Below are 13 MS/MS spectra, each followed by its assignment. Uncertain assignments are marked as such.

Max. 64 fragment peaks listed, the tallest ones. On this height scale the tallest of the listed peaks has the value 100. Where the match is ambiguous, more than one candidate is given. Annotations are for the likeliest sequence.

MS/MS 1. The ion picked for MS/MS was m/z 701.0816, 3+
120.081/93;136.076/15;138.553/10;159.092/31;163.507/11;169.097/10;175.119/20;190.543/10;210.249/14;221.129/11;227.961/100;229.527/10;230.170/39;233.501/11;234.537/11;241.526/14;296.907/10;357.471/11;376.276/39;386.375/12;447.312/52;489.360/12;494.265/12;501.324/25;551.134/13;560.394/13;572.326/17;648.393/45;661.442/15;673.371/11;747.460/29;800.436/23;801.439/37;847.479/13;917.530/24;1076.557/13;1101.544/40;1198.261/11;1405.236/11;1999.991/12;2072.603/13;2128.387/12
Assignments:
376.28 y1 +K[TMT6plex]
447.31 y2 +A
560.39 y3 +L
661.44 y4 +T
572.33 b3 +[TMT6plex]-IND
800.44 b5 +EV
1101.54 b7 +WD
159.09 imm W
230.17 tag ion
Putative IDs: {"[TMT6plex]-INDEVWDLLLTLAK[TMT6plex]": "firm"}
Precursor error: -0.3 ppm
Bonds covered: 7 of 13
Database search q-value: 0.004
Protein: Glucose-6-phosphate isomerase (Pgi, P52029)
Protein's organism: Drosophila melanogaster
Precursor neutral mass: 2100.223 Da

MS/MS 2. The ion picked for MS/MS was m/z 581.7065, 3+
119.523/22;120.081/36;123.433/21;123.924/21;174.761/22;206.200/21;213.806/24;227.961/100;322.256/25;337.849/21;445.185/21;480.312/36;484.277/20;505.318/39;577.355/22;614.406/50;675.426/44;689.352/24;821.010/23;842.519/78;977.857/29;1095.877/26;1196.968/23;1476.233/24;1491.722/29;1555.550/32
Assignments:
505.32 y2 +EK[TMT6plex]
675.43 y4 +GL
614.41 b4
842.52 b6 +VE
Putative IDs: {"[TMT6plex]-SLIAVELIGLEK[TMT6plex]": "good"}
Precursor error: +1.0 ppm
Bonds covered: 4 of 11
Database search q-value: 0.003
Protein: SD10469p (Dmel\CG8468, Q7K1L4)
Protein's organism: Drosophila melanogaster
Precursor neutral mass: 1742.098 Da

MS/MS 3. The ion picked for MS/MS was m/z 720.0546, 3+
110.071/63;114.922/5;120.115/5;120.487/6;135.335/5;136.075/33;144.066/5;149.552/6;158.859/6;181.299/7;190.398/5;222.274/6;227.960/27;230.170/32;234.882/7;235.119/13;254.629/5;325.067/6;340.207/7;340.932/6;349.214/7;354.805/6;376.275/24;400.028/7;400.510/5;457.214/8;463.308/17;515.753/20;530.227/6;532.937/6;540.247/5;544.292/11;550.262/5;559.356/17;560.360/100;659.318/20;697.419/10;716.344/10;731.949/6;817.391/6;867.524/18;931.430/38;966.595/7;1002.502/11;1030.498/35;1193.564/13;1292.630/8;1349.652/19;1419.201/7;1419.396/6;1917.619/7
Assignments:
376.28 y1 +K[TMT6plex]
463.31 y2 +S
560.36 y3 +P
697.42 y4 +H
349.21 y4++
867.52 y6 +GI
966.60 y7 +V
544.29 b3 +[TMT6plex]-ENA
340.21 y4-H2O++
235.12 HP internal
110.07 imm H
136.08 imm Y
230.17 tag ion
Putative IDs: {"[TMT6plex]-ENANGTNVYVGIHPSK[TMT6plex]": "good"}
Precursor error: -7.6 ppm
Bonds covered: 7 of 15
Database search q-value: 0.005
Protein: GEO07453p1 (RpL26, Q9VVU2)
Protein's organism: Drosophila melanogaster
Precursor neutral mass: 2157.142 Da

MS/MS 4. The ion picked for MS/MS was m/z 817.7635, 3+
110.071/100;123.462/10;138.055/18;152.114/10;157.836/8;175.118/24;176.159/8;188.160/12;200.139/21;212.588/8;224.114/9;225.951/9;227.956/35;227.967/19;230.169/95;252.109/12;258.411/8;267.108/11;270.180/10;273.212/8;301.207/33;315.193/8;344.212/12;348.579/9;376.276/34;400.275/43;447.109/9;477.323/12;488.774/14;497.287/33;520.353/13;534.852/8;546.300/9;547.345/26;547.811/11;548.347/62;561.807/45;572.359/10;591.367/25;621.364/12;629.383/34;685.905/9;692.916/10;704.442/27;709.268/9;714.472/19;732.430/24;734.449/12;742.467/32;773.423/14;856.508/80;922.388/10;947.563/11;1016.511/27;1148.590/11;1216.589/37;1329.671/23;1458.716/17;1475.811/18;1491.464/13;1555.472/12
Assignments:
175.12 y1 +R
546.30 y5
773.42 y7 +NL
1016.51 y10 +GGE
1216.59 y12 +AE
1329.67 y13 +I
1458.72 y14 +E
572.36 b4
629.38 b5 +G
742.47 b6 +L
856.51 b7 +N
497.29 b8++ +H
561.81 b9++ +E
488.77 b8-NH3++
714.47 a6
110.07 imm H
230.17 tag ion
Putative IDs: {"[TMT6plex]-SLAAGLNHEIAEGGENLSVGQR": "firm"}
Precursor error: -1.2 ppm
Bonds covered: 11 of 21
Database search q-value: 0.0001
Protein: ABC-type glutathione-S-conjugate transporter (MRP, Q7KTC0)
Protein's organism: Drosophila melanogaster
Precursor neutral mass: 2450.269 Da

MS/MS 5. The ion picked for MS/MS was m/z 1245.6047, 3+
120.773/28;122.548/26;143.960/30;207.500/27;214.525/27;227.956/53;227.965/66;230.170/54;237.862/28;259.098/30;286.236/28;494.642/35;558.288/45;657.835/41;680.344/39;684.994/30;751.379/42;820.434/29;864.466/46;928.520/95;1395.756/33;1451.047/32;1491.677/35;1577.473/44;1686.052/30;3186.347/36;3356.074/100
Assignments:
928.52 y10
1395.76 y14
680.34 b4
751.38 b5 +A
864.47 b6 +L
558.29 b8++ +HN
657.84 b11++ +AAG
230.17 tag ion
Putative IDs: {"[TMT6plex]-FTSDALHNAAGWSATFSADC[Carbamidomethyl]PELQPGIGALASSR": "tentative"}
Precursor neutral mass: 3733.792 Da

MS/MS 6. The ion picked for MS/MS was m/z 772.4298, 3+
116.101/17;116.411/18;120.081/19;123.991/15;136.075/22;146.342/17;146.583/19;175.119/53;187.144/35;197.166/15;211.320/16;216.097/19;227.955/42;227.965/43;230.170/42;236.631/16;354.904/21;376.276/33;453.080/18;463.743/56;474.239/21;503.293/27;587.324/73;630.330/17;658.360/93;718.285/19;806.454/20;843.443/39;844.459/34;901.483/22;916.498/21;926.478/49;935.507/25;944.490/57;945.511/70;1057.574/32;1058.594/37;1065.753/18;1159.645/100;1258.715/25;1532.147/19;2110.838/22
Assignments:
175.12 y1 +R
503.29 y5
844.46 y8 +NNI
945.51 y9 +T
1058.59 y10 +I
1159.65 y11 +T
1258.72 y12 +V
474.24 b2 +[TMT6plex]-ED
587.32 b3 +L
658.36 b4 +A
843.44 b6 +NA
944.49 b7 +T
1057.57 b8 +L
926.48 b7-H2O
916.50 a7
216.10 TN internal
230.17 tag ion
Putative IDs: {"[TMT6plex]-EDLANATLVTITNNIGSIAR": "firm"}
Precursor error: -0.8 ppm
Bonds covered: 12 of 19
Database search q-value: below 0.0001
Precursor neutral mass: 2314.268 Da

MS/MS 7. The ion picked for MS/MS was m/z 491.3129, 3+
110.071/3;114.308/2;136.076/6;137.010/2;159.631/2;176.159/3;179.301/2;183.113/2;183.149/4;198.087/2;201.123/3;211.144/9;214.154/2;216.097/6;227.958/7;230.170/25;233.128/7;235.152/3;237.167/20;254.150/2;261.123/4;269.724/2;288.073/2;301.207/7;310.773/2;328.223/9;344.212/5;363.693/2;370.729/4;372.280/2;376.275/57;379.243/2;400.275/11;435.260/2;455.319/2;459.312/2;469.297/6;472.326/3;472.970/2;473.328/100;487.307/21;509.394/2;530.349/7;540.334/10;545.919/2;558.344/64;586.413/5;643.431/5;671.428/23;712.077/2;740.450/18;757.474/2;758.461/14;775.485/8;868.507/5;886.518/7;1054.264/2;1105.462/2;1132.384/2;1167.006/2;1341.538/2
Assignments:
376.28 y1 +K[TMT6plex]
473.33 y2 +P
237.17 y2++
586.41 y3 +I
301.21 b1 +[TMT6plex]-A
400.28 b2 +V
487.31 b3 +S
558.34 b4 +A
671.43 b5 +L
758.46 b6 +S
886.52 b7 +Q
455.32 y2-H2O
469.30 b3-H2O
540.33 b4-H2O
740.45 b6-H2O
868.51 b7-H2O
372.28 a2
459.31 a3
530.35 a4
643.43 a5
183.11 LS-H2O internal
183.15 IP-CO internal
198.09 SQ-H2O internal
201.12 LS internal
211.14 IP internal
216.10 SQ internal
230.17 tag ion
Putative IDs: {"[TMT6plex]-AVSALSQIPK[TMT6plex]": "firm"}
Precursor error: -0.5 ppm
Bonds covered: 9 of 9
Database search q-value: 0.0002
Protein: Cullin-associated NEDD8-dissociated protein 1 (Cand1, Q9VKY2)
Protein's organism: Drosophila melanogaster
Precursor neutral mass: 1470.917 Da

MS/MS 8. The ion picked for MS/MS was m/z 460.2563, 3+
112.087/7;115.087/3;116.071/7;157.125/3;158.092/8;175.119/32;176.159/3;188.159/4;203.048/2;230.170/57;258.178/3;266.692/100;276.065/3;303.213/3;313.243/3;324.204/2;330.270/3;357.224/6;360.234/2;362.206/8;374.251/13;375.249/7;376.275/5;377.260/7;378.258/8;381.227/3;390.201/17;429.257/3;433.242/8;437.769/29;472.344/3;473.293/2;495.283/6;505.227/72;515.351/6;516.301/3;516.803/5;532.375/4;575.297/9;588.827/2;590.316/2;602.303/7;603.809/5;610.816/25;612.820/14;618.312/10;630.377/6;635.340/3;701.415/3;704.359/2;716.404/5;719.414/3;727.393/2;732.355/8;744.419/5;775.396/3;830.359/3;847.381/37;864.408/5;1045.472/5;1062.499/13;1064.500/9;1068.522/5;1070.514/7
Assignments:
175.12 y1 +R
532.38 y2 +K[TMT6plex]
266.69 y2++
324.20 y3++ +D
381.23 y4++ +N
437.77 y5++ +L
495.28 y6++ +D
390.20 b1 +[TMT6plex]-C[Carbamidomethyl]
505.23 b2 +D
618.31 b3 +L
732.36 b4 +N
847.38 b5 +D
158.09 y1-NH3
515.35 y2-NH3
258.18 y2-NH3++
630.38 y3-NH3
744.42 y4-NH3
429.26 y5-NH3++
830.36 b5-NH3
362.21 a1
590.32 a3
704.36 a4
473.29 DK[TMT6plex] internal
112.09 imm R-NH3
230.17 tag ion
Putative IDs: {"[TMT6plex]-C[Carbamidomethyl]DLNDK[TMT6plex]R": "firm"}
Precursor error: +2.2 ppm
Bonds covered: 6 of 6
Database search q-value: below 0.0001
Protein: Ras-related protein Ral-a (Rala, P48555)
Protein's organism: Drosophila melanogaster
Precursor neutral mass: 1377.747 Da

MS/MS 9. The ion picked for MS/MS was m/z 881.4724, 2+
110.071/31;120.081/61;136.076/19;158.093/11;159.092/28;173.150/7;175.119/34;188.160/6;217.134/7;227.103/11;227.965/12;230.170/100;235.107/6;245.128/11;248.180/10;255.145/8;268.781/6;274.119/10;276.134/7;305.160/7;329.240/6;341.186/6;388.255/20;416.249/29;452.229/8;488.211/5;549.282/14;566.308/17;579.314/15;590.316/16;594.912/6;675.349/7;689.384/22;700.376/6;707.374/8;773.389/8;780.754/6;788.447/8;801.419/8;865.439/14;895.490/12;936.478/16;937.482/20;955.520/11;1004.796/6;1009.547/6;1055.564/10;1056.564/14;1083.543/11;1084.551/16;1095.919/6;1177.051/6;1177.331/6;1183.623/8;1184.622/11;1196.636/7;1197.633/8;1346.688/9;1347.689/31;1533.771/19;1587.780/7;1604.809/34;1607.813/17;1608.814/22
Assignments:
175.12 y1 +R
566.31 y4 +PFF
1055.56 y9
1183.62 y10 +Q
1346.69 y11 +Y
416.25 b1 +[TMT6plex]-W
579.31 b2 +Y
707.37 b3 +Q
865.44 b5 +TG
936.48 b6 +A
1083.54 b7 +F
1196.64 b8 +L
158.09 y1-NH3
305.16 y2-NH3
452.23 y3-NH3
549.28 y4-NH3
937.48 y8-NH3
388.26 a1
276.13 GAF internal
120.08 imm F
136.08 imm Y
159.09 imm W
230.17 tag ion
1184.62 y10 iso1
1197.63 b8 iso1
Putative IDs: {"[TMT6plex]-WYQTGAFLPFFR": "firm"}
Precursor error: +3.5 ppm
Bonds covered: 8 of 11
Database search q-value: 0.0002
Protein: Glucosidase II subunit alpha (GCS2alpha, Q7KMM4)
Protein's organism: Drosophila melanogaster
Precursor neutral mass: 1760.930 Da

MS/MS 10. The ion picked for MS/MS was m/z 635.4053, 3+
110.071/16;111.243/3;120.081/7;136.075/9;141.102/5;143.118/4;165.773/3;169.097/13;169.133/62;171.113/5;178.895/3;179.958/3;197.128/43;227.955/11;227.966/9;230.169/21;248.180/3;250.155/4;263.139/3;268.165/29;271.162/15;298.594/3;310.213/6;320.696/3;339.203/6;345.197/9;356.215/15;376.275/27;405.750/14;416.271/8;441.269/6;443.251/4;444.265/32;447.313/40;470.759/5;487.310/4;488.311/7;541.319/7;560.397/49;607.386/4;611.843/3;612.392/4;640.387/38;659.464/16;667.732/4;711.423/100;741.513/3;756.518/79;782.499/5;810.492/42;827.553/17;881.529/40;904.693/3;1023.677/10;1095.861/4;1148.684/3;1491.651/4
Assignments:
376.28 y1 +K[TMT6plex]
447.31 y2 +A
560.40 y3 +L
659.46 y4 +V
756.52 y5 +P
827.55 y6 +A
1023.68 y8 +PV
345.20 b1 +[TMT6plex]-D
444.27 b2 +V
541.32 b3 +P
640.39 b4 +V
711.42 b5 +A
810.49 b6 +V
881.53 b7 +A
1148.68 b10 +PVA
416.27 a2
612.39 a4
782.50 a6
141.10 AP-CO internal
143.12 VA-CO internal
169.10 AP internal
169.13 VP-CO internal
171.11 VA internal
197.13 VP internal
268.17 PVA internal
310.21 PVL internal
339.20 AVAP internal
230.17 tag ion
Putative IDs: {"[TMT6plex]-DVPVAVAPVAPVLAK[TMT6plex]": "firm"}
Precursor error: +1.5 ppm
Bonds covered: 13 of 14
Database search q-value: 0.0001
Protein: Cuticular protein 64Ad (Cpr64Ad, Q9VZF9)
Protein's organism: Drosophila melanogaster
Precursor neutral mass: 1903.194 Da

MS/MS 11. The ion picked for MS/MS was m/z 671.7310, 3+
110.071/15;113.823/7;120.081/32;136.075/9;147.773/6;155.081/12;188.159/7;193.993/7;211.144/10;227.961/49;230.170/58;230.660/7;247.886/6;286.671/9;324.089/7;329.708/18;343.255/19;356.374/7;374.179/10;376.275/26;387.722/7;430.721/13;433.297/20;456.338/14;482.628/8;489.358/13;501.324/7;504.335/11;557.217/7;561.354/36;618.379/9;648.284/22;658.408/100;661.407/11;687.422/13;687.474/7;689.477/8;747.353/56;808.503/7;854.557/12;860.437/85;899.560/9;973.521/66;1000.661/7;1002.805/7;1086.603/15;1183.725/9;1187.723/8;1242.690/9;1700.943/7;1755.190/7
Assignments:
376.28 y1 +K[TMT6plex]
433.30 y2 +G
504.34 y3 +A
561.35 y4 +G
658.41 y5 +P
329.71 y5++
648.28 b3 +[TMT6plex]-EC[Carbamidomethyl]E
747.35 b4 +V
860.44 b5 +I
973.52 b6 +L
1086.60 b7 +L
1242.69 b9 +VG
155.08 PG internal
211.14 LP internal
230.17 tag ion
Putative IDs: {"[TMT6plex]-EC[Carbamidomethyl]EVILLVGLPGAGK[TMT6plex]": "firm"}
Precursor error: -1.7 ppm
Bonds covered: 11 of 14
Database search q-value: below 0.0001
Precursor neutral mass: 2012.171 Da

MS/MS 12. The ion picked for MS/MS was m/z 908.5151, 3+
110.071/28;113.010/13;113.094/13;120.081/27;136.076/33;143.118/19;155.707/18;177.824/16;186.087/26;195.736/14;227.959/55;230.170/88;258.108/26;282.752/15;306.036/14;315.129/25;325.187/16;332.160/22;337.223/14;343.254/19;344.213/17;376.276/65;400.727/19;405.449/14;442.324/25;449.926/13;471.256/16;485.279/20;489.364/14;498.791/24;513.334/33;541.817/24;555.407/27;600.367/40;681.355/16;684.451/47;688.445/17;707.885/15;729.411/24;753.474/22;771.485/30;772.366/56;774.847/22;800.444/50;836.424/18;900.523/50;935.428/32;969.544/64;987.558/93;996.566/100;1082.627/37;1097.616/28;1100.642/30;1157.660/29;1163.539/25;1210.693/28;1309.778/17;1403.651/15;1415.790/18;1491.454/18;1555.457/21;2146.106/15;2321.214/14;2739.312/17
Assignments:
376.28 y1 +K[TMT6plex]
513.33 y2 +H
600.37 y3 +S
729.41 y4 +E
800.44 y5 +A
400.73 y5++
996.57 y7 +PV
498.79 y7++
1097.62 y8 +T
1210.69 y9 +I
1309.78 y10 +V
343.25 b1 +[TMT6plex]-L
442.32 b2 +V
555.41 b3 +L
684.45 b4 +E
771.49 b5 +S
900.52 b6 +E
987.56 b7 +S
1100.64 b8 +L
1157.66 b9 +G
753.47 b5-H2O
969.54 b7-H2O
1082.63 b8-H2O
186.09 GQ internal
258.11 QE internal
315.13 GQE internal
110.07 imm H
230.17 tag ion
Putative IDs: {"[TMT6plex]-LVLESESLGQEVITPVAESHK[TMT6plex]": "firm"}
Precursor error: +2.8 ppm
Bonds covered: 18 of 20
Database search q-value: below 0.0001
Precursor neutral mass: 2722.523 Da

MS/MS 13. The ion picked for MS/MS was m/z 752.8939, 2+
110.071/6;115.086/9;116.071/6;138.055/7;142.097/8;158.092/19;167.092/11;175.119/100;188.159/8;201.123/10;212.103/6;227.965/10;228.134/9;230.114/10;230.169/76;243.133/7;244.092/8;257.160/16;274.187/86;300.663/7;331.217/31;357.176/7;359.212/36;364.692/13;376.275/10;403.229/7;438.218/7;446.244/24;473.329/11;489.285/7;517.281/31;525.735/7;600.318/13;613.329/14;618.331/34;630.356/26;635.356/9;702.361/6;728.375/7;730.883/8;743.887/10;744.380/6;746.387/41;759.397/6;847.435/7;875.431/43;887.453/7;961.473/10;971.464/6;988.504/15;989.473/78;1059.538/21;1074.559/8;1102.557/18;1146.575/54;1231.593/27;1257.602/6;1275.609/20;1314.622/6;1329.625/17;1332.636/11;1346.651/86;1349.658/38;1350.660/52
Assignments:
175.12 y1 +R
274.19 y2 +V
403.23 y3 +E
630.36 y5 +NI
759.40 y6 +E
887.45 y7 +Q
988.50 y8 +T
1059.54 y9 +A
1146.58 y10 +S
359.21 b1 +[TMT6plex]-E
446.24 b2 +S
517.28 b3 +A
618.33 b4 +T
746.39 b5 +Q
875.43 b6 +E
989.47 b7 +N
1102.56 b8 +I
1231.59 b9 +E
158.09 y1-NH3
257.16 y2-NH3
613.33 y5-NH3
600.32 b4-H2O
728.38 b5-H2O
971.46 b7-H2O
331.22 a1
489.29 a3
847.44 a6
961.47 a7
1074.56 a8
743.89 precursor-H2O++
744.38 precursor-NH3++
212.10 TQ-H2O internal
228.13 NI internal
230.11 TQ internal
243.13 IE internal
244.09 EN internal
357.18 ENI internal
230.17 tag ion
Putative IDs: {"[TMT6plex]-ESATQENIEVR": "firm"}
Precursor error: +0.0 ppm
Bonds covered: 10 of 10
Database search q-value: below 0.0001
Protein: Regulator of nonsense transcripts 1 homolog (Upf1, Q9VYS3)
Protein's organism: Drosophila melanogaster
Precursor neutral mass: 1503.773 Da

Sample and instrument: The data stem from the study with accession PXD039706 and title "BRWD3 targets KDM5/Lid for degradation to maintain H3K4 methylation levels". This one is from Drosophila melanogaster. Sample details: material: embryos; time: 18-24 h after egg laying; extract: anti-HA immunoprecipitation; mixed conditions: BRWD3-HA IP and Oregon-R control IP, 3 replicates each. The digestion used trypsin. Instrument = Orbitrap Fusion; fragmentation = HCD.